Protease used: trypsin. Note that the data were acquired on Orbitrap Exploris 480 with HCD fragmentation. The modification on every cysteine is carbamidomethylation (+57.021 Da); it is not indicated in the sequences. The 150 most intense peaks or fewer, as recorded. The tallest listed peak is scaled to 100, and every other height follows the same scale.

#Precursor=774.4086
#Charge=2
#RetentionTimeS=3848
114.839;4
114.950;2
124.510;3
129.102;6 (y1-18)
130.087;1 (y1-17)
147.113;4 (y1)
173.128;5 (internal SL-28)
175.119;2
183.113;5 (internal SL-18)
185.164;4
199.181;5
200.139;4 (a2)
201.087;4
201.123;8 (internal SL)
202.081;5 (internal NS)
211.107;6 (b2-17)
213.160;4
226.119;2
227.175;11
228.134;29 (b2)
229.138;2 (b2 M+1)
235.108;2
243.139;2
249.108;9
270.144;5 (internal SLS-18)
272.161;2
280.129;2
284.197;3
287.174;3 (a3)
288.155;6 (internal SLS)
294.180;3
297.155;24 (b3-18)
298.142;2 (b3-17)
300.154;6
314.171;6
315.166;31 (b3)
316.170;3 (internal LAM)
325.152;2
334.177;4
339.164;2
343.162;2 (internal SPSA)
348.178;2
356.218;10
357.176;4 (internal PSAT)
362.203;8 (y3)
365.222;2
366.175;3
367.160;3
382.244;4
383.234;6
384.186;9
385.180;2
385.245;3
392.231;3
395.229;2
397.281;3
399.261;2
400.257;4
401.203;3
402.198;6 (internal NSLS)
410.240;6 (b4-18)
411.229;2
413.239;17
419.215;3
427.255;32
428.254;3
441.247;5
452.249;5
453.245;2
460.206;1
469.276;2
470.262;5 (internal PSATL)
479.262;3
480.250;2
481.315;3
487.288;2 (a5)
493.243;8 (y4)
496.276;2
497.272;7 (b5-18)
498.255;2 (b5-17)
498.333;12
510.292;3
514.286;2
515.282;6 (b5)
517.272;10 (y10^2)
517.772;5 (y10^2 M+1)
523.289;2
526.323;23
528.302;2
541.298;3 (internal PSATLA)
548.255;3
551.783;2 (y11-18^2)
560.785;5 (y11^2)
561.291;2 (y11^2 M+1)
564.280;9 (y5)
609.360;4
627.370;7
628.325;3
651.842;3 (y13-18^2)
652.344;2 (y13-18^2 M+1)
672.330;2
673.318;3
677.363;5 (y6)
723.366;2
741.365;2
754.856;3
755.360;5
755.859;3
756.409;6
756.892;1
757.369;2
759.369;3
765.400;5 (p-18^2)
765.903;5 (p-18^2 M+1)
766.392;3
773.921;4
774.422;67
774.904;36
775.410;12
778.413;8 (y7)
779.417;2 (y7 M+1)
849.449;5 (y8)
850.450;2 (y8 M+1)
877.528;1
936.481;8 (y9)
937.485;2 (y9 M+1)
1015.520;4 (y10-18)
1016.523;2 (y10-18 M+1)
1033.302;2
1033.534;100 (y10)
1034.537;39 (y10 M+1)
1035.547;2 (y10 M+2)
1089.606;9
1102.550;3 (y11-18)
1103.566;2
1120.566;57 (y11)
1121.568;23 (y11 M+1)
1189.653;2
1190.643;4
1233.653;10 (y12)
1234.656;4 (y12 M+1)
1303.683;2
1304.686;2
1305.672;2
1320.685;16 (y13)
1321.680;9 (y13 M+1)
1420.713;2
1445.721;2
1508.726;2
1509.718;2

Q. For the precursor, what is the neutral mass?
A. That works out to 1546.803 Da: (m/z − 1.00728) × 2.

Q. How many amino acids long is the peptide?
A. It contains 15 residues.

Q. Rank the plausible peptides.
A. LNSLSPSATLAMSQK [99%]

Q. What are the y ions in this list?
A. y1, y3, y4, y5, y6, y7, y8, y9, y10, y11, y12 and y13.

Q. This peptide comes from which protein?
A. Aminotransferase (BT_2415, Q8A529, Bacteroides thetaiotaomicron), residues 8 to 22; number of other genes with the same peptide: 6.

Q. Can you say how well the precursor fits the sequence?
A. The calculated m/z comes out at 774.4085, for an error of +0.1 ppm.

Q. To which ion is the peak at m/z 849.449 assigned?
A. m/z 849.449 corresponds to y8, i.e. the last 8 residues (ATLAMSQK), charge 1+.